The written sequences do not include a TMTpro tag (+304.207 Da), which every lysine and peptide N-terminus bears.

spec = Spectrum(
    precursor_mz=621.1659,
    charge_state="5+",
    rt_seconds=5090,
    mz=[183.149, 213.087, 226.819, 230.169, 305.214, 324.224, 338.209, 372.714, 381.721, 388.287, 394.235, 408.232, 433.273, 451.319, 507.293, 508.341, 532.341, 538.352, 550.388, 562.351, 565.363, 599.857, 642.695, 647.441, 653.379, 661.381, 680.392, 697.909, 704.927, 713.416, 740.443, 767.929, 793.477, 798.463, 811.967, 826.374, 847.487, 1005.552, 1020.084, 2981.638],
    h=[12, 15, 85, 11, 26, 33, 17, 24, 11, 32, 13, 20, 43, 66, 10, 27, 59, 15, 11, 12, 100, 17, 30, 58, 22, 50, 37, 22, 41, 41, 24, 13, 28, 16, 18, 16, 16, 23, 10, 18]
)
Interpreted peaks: -
Plausible peptides: no confident match
Precursor neutral mass: 3100.793 Da

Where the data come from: The proteins were cleaved with trypsin. Mass spectrometer: Orbitrap Fusion Lumos.